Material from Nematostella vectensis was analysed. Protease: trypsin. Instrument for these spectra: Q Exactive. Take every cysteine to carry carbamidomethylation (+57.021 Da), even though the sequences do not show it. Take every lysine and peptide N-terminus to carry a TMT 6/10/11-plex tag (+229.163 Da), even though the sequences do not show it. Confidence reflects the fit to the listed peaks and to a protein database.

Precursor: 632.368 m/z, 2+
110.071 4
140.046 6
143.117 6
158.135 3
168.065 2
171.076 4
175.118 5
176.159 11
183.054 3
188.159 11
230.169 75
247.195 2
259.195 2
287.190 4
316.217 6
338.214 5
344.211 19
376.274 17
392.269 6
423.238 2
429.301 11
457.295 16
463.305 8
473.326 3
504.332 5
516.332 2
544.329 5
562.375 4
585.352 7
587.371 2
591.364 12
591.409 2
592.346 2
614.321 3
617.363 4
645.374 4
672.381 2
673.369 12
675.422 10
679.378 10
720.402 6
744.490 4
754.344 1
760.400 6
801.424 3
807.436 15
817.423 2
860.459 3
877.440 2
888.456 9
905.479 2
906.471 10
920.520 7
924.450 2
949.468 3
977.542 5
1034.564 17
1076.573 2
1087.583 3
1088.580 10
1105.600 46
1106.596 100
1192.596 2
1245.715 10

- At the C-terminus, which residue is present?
  Lysine, symbol K.

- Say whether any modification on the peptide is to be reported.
  No, nothing to report.

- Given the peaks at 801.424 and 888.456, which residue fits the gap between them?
  The gap equals 87.032 and corresponds to serine (S), which has a residue mass of 87.032.

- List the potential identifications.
  NLQSESK
ID confidence: 99%
Not ruled out: -

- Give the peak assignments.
  230.169 -> tag ion, 316.217 -> a1, 344.211 -> b1, 376.274 -> y1, 429.301 -> a2, 457.295 -> b2, 463.305 -> y2, 585.352 -> b3, 592.346 -> y3, 672.381 -> b4, 679.378 -> y4, 801.424 -> b5, 807.436 -> y5, 860.459 -> a6, 888.456 -> b6, 920.520 -> y6

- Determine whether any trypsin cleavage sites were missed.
  None present.

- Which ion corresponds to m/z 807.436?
  The ion observed at m/z 807.436 is y5. It represents the last 5 residues (QSESK), charge 1+.

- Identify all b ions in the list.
  b1, b2, b3, b4, b5 and b6.

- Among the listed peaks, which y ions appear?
  y1, y2, y3, y4, y5 and y6.